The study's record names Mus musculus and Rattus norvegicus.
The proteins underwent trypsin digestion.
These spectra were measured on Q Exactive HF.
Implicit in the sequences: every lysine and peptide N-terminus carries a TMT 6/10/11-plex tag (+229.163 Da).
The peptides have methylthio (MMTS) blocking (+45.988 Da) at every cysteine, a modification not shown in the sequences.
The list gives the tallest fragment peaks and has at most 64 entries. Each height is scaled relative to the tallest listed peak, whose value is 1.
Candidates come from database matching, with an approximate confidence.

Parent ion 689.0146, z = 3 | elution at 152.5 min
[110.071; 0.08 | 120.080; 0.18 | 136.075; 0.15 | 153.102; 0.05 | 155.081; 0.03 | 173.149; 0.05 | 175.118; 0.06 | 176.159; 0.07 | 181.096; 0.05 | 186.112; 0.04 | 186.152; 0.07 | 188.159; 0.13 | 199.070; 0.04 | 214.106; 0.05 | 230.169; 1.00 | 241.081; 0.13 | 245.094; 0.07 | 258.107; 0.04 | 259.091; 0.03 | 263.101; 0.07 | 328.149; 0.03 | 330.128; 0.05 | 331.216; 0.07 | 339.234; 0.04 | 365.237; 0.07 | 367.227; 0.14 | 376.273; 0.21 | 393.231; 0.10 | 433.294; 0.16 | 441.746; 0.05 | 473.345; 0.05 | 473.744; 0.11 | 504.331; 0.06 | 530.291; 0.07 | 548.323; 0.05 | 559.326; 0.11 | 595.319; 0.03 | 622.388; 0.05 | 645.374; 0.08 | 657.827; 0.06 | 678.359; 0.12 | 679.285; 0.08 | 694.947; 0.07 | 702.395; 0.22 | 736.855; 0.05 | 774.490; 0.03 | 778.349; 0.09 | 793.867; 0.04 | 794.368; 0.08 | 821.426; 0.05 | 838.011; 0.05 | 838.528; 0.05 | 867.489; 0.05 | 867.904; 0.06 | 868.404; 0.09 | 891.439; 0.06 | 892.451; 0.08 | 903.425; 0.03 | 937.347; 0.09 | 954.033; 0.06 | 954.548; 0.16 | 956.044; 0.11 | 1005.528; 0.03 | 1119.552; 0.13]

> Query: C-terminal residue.
Lysine [K].

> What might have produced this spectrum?
1. HYCVILDPM[Oxidation]GPDGK - 99%

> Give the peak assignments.
376.27 is y1, 433.29 is y2, 548.32 is y3, 645.37 is y4, 702.40 is y5, 473.74 is y7²⁺, 367.23 is b1, 530.29 is b2, 679.29 is b3, 778.35 is b4, 891.44 is b5, 1119.55 is b7, 441.75 is y7-CH4SO²⁺, 339.23 is a1, 110.07 is immonium H, 136.08 is immonium Y, 230.17 is whole tag

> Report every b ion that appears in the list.
b1, b2, b3, b4, b5 and b7.

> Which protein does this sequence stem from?
Major vault protein (Mvp, Q9EQK5, Mus musculus), residues 280 to 293 (other genes whose proteins hold it: 1).

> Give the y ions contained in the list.
y1, y2, y3, y4, y5 and y7.

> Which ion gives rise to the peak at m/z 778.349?
The peak at m/z 778.349 comes from b4, that is, the first 4 residues (HYCV), charge 1+.